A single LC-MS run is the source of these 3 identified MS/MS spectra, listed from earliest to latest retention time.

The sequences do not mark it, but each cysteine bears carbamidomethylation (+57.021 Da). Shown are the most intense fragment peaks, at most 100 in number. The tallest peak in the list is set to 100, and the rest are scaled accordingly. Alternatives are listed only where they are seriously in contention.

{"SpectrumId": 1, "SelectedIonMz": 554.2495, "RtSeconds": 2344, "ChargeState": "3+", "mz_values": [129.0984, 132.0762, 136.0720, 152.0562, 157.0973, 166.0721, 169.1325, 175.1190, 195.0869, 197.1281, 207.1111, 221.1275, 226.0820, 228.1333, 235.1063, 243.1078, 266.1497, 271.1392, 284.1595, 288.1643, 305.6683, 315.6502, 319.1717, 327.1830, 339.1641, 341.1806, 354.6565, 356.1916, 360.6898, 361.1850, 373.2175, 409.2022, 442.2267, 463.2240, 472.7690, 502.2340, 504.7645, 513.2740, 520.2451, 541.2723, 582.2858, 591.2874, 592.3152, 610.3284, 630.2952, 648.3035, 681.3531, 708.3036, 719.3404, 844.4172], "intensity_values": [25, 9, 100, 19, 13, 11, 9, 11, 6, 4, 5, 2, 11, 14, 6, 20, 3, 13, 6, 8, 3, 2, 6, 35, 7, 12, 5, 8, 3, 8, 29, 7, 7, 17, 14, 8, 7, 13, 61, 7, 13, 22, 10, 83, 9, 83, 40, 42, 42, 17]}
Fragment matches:
- y1 +R, 175.12
- y3 +GS, 319.17
- y5 +GS, 463.22
- y6 +G, 520.25
- y7 +A, 591.29
- y8 +G, 648.30
- y9 +A, 719.34
- b2 +PV, 197.13
- b3 +S, 284.16
- b5 +SA, 442.23
- y6-H2O, 502.23
- y8-H2O, 630.30
- y8-H2O++, 315.65
- b3-H2O, 266.15
- b7-H3PO4, 582.29
- b8-H3PO4, 681.35
- b9-H3PO4, 844.42
- a2, 169.13
- int YA-CO, 207.11
- int YA, 235.11
- int GAGG, 243.11
Top hit: PVSSAAS[Phospho]VYAGAGGSGSR 95%
Mods: phosphorylation on S7
Chemical formula: C65H106N21O28P
Precursor mass error: +0.8 ppm
Cleavages seen: 10 of 17
Organism: Homo sapiens

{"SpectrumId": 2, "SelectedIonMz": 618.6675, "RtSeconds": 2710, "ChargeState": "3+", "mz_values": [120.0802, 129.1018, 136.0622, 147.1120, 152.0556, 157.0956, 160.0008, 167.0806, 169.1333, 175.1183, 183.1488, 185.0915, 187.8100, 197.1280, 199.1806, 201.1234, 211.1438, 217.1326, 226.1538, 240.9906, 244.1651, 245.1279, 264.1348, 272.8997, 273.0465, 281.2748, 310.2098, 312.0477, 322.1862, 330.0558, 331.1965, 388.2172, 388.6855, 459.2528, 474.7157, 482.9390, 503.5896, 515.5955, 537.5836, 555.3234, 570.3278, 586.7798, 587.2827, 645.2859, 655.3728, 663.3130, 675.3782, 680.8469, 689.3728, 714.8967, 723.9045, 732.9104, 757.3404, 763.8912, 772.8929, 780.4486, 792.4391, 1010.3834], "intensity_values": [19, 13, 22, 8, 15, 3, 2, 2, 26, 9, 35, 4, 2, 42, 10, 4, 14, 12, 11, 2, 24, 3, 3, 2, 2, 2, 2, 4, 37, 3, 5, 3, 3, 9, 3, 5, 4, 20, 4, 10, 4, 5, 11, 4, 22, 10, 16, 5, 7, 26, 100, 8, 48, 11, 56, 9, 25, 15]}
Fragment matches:
- y1 +K, 147.11
- y2 +P, 244.17
- y3 +S, 331.20
- y4 +G, 388.22
- y5 +A, 459.25
- y7 +PV, 655.37
- y13++, 680.85
- y15++ +PS, 772.89
- y15+++, 515.60
- b2 +VP, 197.13
- b3 +L, 310.21
- y1-H2O, 129.10
- y2-H2O, 226.15
- y3-H2O++, 157.10
- y14-H3PO4++, 675.38
- y15-H3PO4++, 723.90
- y15-H2O++, 763.89
- y16-H3PO4++, 780.45
- b13-H2O++, 689.37
- a2, 169.13
- int PS-H2O, 167.08
- int PL-CO, 183.15
- int PS, 185.09
- int PL, 211.14
- int PSTIR, 555.32
Top hit: VPLPSTIRPAS[Phospho]PVAGSPK 95%
Mods: phosphorylation on S11
Chemical formula: C80H137N22O26P
Precursor mass error: -0.3 ppm
Cleavages seen: 9 of 17
Organism: Homo sapiens
Specificity: one end was not made by the enzyme

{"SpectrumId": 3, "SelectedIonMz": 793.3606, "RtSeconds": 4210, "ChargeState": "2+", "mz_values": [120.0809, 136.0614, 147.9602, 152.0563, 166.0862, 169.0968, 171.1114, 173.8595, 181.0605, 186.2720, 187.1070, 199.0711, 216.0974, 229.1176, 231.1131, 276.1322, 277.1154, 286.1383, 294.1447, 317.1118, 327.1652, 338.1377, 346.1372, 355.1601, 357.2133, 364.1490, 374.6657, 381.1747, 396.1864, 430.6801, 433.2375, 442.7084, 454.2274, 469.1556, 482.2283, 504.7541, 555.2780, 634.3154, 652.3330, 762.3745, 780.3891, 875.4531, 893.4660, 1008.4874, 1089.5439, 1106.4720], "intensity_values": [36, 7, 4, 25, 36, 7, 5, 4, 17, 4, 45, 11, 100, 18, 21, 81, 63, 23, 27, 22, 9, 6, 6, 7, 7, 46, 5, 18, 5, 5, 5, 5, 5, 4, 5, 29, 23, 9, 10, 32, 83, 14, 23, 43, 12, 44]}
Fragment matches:
- y1 +F, 166.09
- y2 +Q, 294.14
- y3 +S, 381.17
- b2 +LG, 171.11
- b3 +D, 286.14
- b10, 1106.47
- y2-H2O, 276.13
- y2-NH3, 277.12
- y3-NH3, 364.15
- b5-H3PO4, 454.23
- b7-H3PO4, 652.33
- b8-H3PO4, 780.39
- b9-H3PO4, 893.47
- b10-H3PO4, 1008.49
- int VS-H2O, 169.10
- int VS, 187.11
- int SQ, 216.10
- int ID, 229.12
- int PTQ, 327.17
- int PTQID, 555.28
- imm. F, 120.08
Top hit: LGDVS[Phospho]PTQIDVSQF 90% / LGDVSPT[Phospho]QIDVSQF 10%
Mods: phosphorylation on S5
Chemical formula: C66H105N16O27P
Precursor mass error: -0.4 ppm
Cleavages seen: 6 of 13
Organism: Homo sapiens
Specificity: one end was not made by the enzyme

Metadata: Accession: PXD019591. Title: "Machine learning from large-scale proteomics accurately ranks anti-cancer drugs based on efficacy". The sample under study is from Homo sapiens. Sample conditions: material: cancer cell line. Digest: trypsin. Spectrometer: Q Exactive Plus.